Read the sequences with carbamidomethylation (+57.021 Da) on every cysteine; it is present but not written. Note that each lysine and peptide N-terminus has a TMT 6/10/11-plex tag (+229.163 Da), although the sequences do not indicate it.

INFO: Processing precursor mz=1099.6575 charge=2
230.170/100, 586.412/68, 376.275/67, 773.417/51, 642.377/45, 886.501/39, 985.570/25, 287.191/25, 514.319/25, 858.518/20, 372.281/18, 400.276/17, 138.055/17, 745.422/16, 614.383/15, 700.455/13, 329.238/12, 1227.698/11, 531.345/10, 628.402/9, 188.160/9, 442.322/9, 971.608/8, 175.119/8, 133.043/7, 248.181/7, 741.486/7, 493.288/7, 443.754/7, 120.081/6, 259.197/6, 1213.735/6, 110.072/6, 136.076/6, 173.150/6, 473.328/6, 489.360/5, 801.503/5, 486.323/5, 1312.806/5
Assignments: 230.170 intact tag | 259.197 a_1 | 287.191 b_1 | 372.281 a_2 | 376.275 y_1 | 400.276 b_2 | 486.323 a_3 | 489.360 y_2 | 514.319 b_3 | 586.412 y_3 | 614.383 a_4 | 642.377 b_4 | 700.455 y_4 | 745.422 a_5 | 773.417 b_5 | 801.503 y_5 | 858.518 y_6 | 886.501 b_6 | 971.608 y_7 | 985.570 b_7 | 1213.735 y_9 | 1227.698 b_9 | 1312.806 y_10
Shortlist:
* GLNQMIVIELGTNPLK (confidence 0.99)
Precursor mass error: +4.3 ppm; Intensity explained: 81%; Cleavages seen: 14 of 15; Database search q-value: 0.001; Measured neutral mass: 2197.300 Da; Order not fixed by the main ion series: I8-E9

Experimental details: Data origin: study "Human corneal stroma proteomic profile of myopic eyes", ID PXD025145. Species: Homo sapiens. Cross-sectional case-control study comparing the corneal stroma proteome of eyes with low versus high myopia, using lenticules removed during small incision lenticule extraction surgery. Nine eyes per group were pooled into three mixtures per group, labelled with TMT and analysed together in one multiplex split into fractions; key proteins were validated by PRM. Sample details: run type: fraction series; material: corneal stroma tissue (surgical lenticule); clinical group: myopia; tmt channels: low myopia (3 pools) and high myopia (3 pools); fraction: fraction 14. Digestion was done with trypsin. Mass spectrometer: Q Exactive. Fragmentation method: HCD.